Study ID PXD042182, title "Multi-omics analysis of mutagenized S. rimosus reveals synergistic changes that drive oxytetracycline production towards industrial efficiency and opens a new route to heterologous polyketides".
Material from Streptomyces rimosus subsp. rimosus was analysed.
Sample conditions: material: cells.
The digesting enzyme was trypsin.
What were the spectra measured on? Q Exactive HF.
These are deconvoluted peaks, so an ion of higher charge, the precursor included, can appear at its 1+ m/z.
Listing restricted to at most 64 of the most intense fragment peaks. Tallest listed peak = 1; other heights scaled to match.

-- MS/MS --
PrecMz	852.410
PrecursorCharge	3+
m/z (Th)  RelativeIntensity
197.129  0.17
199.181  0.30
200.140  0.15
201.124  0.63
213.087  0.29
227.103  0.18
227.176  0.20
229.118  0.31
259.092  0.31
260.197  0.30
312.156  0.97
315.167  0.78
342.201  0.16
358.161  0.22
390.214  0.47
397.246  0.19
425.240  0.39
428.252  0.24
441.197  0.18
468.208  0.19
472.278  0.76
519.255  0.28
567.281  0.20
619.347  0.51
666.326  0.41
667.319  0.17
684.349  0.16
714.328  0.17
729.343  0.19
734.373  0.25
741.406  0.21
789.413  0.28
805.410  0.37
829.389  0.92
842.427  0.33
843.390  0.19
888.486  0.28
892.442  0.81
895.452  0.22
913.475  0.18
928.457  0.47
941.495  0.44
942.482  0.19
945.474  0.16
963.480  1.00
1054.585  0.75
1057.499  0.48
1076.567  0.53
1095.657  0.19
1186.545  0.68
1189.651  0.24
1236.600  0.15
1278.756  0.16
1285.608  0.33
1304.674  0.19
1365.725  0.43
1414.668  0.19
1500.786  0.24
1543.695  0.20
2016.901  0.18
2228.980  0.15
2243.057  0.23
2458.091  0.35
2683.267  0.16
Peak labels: [(390.214, "y3"), (519.255, "y4"), (666.326, "y5"), (829.389, "y6"), (928.457, "y7"), (1057.499, "y8"), (1186.545, "y9"), (1285.608, "y10"), (1414.668, "y11"), (1543.695, "y12"), (201.124, "b2"), (315.167, "b3"), (428.252, "b4"), (895.452, "b9-H2O"), (358.161, "internal VEE")]
Best hit: TVNLPESATVEEVEEVYFEGWK [confident]
Mods: none
Formula: C116H171N25O40
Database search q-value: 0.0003
Protein's organism: Streptomyces rimosus
Measured neutral mass: 2554.208 Da